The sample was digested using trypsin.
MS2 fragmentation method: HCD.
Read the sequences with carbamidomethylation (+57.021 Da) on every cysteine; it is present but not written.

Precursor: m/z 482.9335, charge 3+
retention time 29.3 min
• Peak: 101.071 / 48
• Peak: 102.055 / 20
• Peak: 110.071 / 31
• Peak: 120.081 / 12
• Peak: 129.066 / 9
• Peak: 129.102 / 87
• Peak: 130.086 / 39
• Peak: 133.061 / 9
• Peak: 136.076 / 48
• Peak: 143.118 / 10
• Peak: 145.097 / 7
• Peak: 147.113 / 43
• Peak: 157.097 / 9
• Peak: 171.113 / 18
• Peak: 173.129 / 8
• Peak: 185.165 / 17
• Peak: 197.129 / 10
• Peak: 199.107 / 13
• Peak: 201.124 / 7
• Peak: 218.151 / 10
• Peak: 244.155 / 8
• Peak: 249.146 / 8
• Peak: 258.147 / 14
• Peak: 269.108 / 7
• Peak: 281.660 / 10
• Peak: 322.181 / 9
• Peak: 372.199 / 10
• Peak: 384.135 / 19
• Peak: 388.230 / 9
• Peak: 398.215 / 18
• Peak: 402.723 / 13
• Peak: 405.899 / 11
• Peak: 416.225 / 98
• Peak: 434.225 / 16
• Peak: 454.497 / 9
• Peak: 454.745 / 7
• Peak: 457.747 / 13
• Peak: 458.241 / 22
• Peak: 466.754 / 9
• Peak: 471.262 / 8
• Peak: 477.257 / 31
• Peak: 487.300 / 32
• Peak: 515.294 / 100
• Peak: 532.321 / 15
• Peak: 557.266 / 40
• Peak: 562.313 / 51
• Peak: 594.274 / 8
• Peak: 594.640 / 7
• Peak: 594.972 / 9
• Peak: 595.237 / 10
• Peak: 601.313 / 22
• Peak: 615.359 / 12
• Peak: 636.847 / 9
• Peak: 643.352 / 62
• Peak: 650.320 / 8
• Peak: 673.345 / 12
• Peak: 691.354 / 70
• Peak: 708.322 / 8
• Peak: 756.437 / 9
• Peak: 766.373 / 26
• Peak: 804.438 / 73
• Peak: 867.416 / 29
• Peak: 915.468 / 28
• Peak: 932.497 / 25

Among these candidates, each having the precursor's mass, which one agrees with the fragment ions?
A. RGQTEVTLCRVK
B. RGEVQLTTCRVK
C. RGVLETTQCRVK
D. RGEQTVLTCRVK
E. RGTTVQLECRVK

E; RGTTVQLECRVK.

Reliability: almost certain
Annotation: 515.294 is b(5) | 416.225 is b(4) | 129.102 is y(1)-H2O | 804.438 is y(6) | 691.354 is y(5) | 643.352 is b(6) | 562.313 is y(4) | 101.071 is imm. Q | 147.113 is y(1) | 130.086 is y(1)-NH3 | 487.300 is a(5) | 477.257 is p-NH3³⁺ | 915.468 is y(7)-NH3 | 932.497 is y(7) | 601.313 is b(10)²⁺ | 458.241 is y(7)-NH3²⁺ | 102.055 is imm. E | 398.215 is b(4)-H2O | 402.723 is y(6)²⁺ | 457.747 is y(7)-H2O²⁺ | 615.359 is a(6) | 673.345 is y(5)-H2O | 281.660 is y(4)²⁺ | 388.230 is a(4) | 322.181 is b(6)²⁺ | 466.754 is y(7)²⁺ | 756.437 is b(7) | 249.146 is b(5)-H2O²⁺ | 173.129 is int TV-CO | 201.124 is int TV